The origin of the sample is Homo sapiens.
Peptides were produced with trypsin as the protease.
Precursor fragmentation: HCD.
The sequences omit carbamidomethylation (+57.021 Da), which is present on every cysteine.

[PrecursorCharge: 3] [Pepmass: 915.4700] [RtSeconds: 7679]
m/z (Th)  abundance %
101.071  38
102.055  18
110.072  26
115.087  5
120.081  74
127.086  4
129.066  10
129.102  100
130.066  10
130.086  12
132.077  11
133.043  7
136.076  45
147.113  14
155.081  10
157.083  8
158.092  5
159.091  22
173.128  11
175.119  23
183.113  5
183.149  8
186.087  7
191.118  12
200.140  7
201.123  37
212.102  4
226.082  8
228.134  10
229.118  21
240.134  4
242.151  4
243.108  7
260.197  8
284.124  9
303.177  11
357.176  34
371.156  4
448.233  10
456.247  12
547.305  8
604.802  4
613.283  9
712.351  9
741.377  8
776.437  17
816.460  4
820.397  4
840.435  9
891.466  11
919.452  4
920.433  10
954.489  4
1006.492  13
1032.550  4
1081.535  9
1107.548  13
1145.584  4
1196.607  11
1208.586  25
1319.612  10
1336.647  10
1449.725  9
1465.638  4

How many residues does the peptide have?
Residues: 24.

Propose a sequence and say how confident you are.
DLQVKPGESLEVIQTTDDTKVLCR, 0.90

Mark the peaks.
101.071 [imm Q], 201.123 [a2], 357.176 [b3], 1208.586 [y10], 175.119 [y1], 229.118 [b2], 102.055 [imm E], 776.437 [y6], 1107.548 [y9], 1006.492 [y8], 456.247 [b4], 891.466 [y7], 1196.607 [b11], 1319.612 [y11-NH3], 1336.647 [y11], 448.233 [y3], 613.283 [int. PGESLE], 1449.725 [y12], 284.124 [int. PGE], 547.305 [y4], 133.043 [imm C(cam)], 158.092 [y1-NH3], 954.489 [b9], 371.156 [int. PGES], 604.802 [y10^2+]

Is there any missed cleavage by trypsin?
It contains 1, located after K20.

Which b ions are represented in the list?
b2, b3, b4, b9 and b11.

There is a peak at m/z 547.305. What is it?
The peak at m/z 547.305 comes from y4, that is, the last 4 residues (VLCR), charge 1+.

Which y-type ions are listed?
y1, y3, y4, y6, y7, y8, y9, y10, y11 and y12.